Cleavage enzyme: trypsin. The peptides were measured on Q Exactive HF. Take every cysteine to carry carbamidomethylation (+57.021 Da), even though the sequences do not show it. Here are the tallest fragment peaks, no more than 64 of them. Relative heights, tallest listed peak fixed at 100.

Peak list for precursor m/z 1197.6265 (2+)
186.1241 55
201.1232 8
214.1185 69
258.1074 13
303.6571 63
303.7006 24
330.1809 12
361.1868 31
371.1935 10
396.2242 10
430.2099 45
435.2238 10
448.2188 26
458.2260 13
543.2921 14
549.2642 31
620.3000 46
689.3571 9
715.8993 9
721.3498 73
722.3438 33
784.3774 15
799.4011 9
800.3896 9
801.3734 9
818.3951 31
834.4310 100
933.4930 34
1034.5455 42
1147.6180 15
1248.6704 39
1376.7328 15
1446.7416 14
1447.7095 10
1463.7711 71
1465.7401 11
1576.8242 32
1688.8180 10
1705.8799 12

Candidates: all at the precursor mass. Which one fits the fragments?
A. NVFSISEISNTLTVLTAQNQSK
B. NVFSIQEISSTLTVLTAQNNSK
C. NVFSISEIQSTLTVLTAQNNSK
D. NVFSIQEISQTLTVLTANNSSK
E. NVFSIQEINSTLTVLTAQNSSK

D. Looking at matched b and y ions, we get 3 for A, 9 for B, 4 for C, 18 for D and 9 for E.

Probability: 0.99
Matched peaks:
- 834.4310: y8+
- 721.3498: y7+
- 1463.7711: y14+
- 214.1185: b2+
- 186.1241: a2+
- 620.3000: y6+
- 430.2099: b4-H2O+
- 1034.5455: y10+
- 1248.6704: y12+
- 933.4930: y9+
- 1576.8242: y15+
- 549.2642: y5+
- 361.1868: b3+
- 818.3951: b7+
- 448.2188: b4+
- 1147.6180: y11+
- 1376.7328: y13+
- 543.2921: b5-H2O+
- 1446.7416: y14-NH3+
- 458.2260: int(SIQE)
- 258.1074: int(QE)
- 1705.8799: y16+
- 371.1935: int(IQE)
- 435.2238: y4+
- 800.3896: b7-H2O+
- 801.3734: b7-NH3+
- 689.3571: b6+
- 201.1232: int(SI)